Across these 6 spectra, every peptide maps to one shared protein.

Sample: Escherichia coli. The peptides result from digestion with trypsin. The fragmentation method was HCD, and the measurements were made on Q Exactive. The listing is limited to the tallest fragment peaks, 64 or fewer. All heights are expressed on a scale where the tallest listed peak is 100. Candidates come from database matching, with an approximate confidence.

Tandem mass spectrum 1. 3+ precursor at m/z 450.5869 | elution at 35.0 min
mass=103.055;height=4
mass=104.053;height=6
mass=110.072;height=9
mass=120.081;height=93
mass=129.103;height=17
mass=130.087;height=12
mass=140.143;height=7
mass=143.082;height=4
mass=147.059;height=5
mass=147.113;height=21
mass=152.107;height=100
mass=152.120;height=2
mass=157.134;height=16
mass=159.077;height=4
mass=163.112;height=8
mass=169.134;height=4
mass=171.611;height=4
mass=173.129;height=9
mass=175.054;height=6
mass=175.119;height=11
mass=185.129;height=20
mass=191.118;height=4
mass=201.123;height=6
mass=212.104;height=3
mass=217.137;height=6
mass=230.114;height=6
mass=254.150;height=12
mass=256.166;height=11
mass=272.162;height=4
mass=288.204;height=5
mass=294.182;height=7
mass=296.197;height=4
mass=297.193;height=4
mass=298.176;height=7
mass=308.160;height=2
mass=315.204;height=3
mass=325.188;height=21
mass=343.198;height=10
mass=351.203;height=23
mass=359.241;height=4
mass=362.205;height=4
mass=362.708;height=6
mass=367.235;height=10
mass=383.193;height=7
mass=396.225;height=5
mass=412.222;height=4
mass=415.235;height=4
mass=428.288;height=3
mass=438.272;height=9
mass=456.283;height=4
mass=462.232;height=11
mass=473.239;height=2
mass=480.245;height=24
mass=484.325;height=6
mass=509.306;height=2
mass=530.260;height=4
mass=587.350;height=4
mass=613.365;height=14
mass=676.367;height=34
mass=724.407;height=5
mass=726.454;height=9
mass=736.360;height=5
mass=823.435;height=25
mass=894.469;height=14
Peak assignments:
147.11  y1
294.18  y2
351.20  y3
480.25  y4
676.37  y5
823.44  y6
412.22  y6 2+
894.47  y7
185.13  b2
256.17  b3
343.20  b4
456.28  b5
129.10  y1-H2O
130.09  y1-NH3
462.23  y4-H2O
325.19  b4-H2O
438.27  b5-H2O
509.31  b6-H2O
157.13  a2
315.20  a4
428.29  a5
143.08  AA internal
159.08  AS internal
173.13  SI-CO internal
201.12  SI internal
212.10  AAS-H2O internal
230.11  AAS internal
254.15  ASI-H2O internal
272.16  ASI internal
383.19  K(+68.03)EG internal
415.24  AFK(+68.03) internal
473.24  FK(+68.03)E internal
530.26  FK(+68.03)EG internal
120.08  imm(F)
Candidate peptides:
1) LAASIAFK(+68.03)EGFK | confident

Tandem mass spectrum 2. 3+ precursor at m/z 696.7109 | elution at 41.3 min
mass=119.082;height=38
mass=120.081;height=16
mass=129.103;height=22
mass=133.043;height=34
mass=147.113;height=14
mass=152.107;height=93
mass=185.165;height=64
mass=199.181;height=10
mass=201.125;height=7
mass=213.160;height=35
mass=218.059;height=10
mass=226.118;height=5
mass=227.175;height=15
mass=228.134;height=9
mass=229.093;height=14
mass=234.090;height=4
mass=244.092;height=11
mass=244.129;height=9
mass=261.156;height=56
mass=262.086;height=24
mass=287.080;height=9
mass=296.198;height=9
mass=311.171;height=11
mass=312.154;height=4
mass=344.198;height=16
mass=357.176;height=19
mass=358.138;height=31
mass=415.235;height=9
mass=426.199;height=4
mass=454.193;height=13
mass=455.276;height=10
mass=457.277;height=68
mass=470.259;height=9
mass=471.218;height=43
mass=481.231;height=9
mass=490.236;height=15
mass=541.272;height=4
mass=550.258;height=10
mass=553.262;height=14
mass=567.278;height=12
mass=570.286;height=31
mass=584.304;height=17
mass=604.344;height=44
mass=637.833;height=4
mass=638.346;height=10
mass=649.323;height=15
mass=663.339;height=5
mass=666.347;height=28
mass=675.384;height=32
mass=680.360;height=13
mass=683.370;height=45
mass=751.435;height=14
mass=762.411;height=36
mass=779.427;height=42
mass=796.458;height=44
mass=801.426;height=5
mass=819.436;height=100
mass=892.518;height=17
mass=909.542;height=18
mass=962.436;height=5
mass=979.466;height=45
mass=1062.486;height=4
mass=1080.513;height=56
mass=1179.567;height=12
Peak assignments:
147.11  y1
261.16  y2
457.28  y3
604.34  y4
675.38  y5
762.41  y6
819.44  y7
979.47  y8
490.24  y8 2+
1080.51  y9
1179.57  y10
213.16  b2
570.29  b5
683.37  b6
796.46  b7
909.54  b8
129.10  y1-H2O
244.13  y2-NH3
801.43  y7-H2O
962.44  y8-NH3
481.23  y8-H2O 2+
637.83  y11-H2O 2+
553.26  b5-NH3
666.35  b6-NH3
779.43  b7-NH3
892.52  b8-NH3
185.17  a2
199.18  II-CO internal
201.13  VT internal
218.06  C(+57.02)G internal
227.18  II internal
228.13  LN internal
229.09  NN internal
234.09  TC(+57.02)-CO internal
244.09  NE internal
262.09  TC(+57.02) internal
311.17  K(+68.03)N internal
344.20  FK(+68.03) internal
357.18  NEI internal
358.14  NNE internal
415.24  AFK(+68.03) internal
470.26  NEII internal
471.22  LNNE internal
120.08  imm(F)
133.04  imm(C(cam))
Candidate peptides:
1) VLNNEIILVTC(+57.02)GSAFK(+68.03)NK | confident

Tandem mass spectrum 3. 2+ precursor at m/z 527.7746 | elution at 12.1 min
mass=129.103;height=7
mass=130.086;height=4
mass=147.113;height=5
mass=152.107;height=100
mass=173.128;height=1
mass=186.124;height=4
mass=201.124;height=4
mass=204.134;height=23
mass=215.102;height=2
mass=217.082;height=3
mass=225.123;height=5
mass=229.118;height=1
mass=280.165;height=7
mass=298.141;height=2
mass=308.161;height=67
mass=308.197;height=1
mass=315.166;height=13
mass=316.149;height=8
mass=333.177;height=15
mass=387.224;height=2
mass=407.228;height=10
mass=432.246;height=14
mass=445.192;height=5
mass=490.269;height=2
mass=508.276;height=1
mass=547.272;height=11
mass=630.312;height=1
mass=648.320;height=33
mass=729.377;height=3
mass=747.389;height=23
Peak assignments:
147.11  y1
204.13  y2
333.18  y3
432.25  y4
547.27  y5
648.32  y6
747.39  y7
308.16  b2
407.23  b3
508.28  b4
129.10  y1-H2O
130.09  y1-NH3
186.12  y2-H2O
315.17  y3-H2O
316.15  y3-NH3
630.31  y6-H2O
729.38  y7-H2O
490.27  b4-H2O
280.17  a2
173.13  VT-CO internal
201.12  VT internal
215.10  DV internal
217.08  TD internal
229.12  VE internal
445.19  TDVE internal
Candidate peptides:
1) (-17.03)-QK(+68.03)VTDVEGK | confident

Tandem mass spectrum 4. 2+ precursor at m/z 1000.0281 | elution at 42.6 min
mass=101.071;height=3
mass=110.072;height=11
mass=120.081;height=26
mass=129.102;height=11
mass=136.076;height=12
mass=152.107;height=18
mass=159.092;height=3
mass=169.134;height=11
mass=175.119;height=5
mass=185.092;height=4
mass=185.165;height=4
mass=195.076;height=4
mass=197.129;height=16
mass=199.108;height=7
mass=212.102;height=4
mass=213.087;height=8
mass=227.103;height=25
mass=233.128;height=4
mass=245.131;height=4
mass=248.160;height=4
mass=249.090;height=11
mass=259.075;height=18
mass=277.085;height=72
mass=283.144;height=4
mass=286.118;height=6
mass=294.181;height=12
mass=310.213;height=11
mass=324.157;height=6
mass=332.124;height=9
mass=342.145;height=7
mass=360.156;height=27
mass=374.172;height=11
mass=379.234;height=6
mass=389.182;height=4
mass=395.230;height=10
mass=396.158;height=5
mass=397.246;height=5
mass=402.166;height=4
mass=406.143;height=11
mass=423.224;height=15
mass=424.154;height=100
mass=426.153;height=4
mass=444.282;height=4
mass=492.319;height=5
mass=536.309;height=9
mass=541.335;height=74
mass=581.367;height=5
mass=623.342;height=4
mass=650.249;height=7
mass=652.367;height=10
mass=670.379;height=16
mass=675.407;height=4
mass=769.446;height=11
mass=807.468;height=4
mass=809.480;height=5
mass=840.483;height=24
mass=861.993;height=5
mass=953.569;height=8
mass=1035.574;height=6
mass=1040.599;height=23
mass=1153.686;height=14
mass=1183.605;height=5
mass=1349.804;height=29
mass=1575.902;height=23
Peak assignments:
248.16  y2
444.28  y3
541.34  y4
670.38  y5
769.45  y6
840.48  y7
953.57  y8
1040.60  y9
1153.69  y10
1349.80  y12
675.41  y12 2+
1575.90  y14
861.99  y15 2+
277.09  b2
424.15  b3
650.25  b5
129.10  y1-H2O
652.37  y5-H2O
213.09  b2-CH4SO
259.08  b2-H2O
360.16  b3-CH4SO
406.14  b3-H2O
249.09  a2
396.16  a3
169.13  PV-CO internal
197.13  PV internal
199.11  PE-CO internal
227.10  PE internal
245.13  FP internal
294.18  PK(+68.03) internal
310.21  PVI internal
324.16  PEP internal
374.17  EFP internal
395.23  PK(+68.03)T internal
397.25  PVIS internal
423.22  EPK(+68.03) internal
536.31  PEPVI internal
581.37  PVISIA internal
623.34  PEPVIS internal
120.08  imm(F)
Candidate peptides:
1) M(+15.99)EFPEPVISIAVEPK(+68.03)TK | confident

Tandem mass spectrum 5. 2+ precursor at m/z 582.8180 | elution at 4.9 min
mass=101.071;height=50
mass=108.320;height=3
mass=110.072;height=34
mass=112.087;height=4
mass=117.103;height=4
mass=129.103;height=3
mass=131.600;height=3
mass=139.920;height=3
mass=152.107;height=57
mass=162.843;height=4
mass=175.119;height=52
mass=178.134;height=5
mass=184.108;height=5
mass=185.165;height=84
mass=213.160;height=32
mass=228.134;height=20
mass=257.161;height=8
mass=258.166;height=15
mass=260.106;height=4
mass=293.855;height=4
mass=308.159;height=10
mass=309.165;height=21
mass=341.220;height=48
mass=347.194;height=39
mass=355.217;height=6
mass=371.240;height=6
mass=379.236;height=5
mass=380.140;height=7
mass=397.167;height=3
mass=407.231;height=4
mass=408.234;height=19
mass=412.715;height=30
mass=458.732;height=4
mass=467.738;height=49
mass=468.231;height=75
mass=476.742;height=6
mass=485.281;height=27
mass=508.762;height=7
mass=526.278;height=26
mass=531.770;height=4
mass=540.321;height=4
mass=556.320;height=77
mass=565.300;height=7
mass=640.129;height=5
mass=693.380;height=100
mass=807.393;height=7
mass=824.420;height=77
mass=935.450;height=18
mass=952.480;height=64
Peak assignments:
175.12  y1
371.24  y2
485.28  y3
556.32  y4
693.38  y5
347.19  y5 2+
824.42  y6
412.72  y6 2+
952.48  y7
476.74  y7 2+
526.28  y8 2+
213.16  b2
341.22  b3
807.39  y6-NH3
935.45  y7-NH3
468.23  y7-NH3 2+
185.17  a2
228.13  VQ internal
260.11  QM internal
397.17  QMH internal
101.07  imm(Q)
110.07  imm(H)
112.09  imm(R-NH3)
Candidate peptides:
1) IVQMHANK(+68.03)R | confident

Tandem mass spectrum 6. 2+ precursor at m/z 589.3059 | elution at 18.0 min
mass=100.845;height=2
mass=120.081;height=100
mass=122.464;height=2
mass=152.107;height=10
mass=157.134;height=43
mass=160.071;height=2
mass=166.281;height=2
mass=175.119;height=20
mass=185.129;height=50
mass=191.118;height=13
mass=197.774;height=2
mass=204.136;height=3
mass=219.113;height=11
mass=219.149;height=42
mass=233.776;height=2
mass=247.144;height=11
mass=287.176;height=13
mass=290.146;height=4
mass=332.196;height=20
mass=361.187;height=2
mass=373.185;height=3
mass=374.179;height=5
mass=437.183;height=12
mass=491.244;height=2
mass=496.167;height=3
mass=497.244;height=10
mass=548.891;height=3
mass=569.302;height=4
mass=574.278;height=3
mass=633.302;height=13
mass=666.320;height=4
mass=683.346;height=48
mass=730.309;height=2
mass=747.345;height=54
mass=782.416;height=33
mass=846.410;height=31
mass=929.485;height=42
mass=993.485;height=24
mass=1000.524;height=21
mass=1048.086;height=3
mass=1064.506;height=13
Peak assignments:
175.12  y1
290.15  y2
437.18  y3
633.30  y4
747.35  y5
374.18  y5 2+
846.41  y6
993.49  y7
497.24  y7 2+
185.13  b2
332.20  b3
373.19  y3-CH4SO
569.30  y4-CH4SO
683.35  y5-CH4SO
782.42  y6-CH4SO
929.49  y7-CH4SO
1000.52  y8-CH4SO
157.13  a2
191.12  AF-CO internal
219.11  AF internal
219.15  FV-CO internal
247.14  FV internal
361.19  FVN internal
120.08  imm(F)
Candidate peptides:
1) IAFVNK(+68.03)M(+15.99)DR | confident

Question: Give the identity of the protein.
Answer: Elongation factor G (fusA, P0A6N0).

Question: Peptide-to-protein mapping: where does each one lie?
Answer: IAFVNKMDR (138-146), VLNNEIILVTCGSAFKNK (256-273), IVQMHANKR (363-371), MEFPEPVISIAVEPKTK (409-425), QKVTDVEGK (496-504), LAASIAFKEGFK (595-606).

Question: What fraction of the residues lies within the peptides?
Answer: Residue count: 74 covered of 704 total (11%).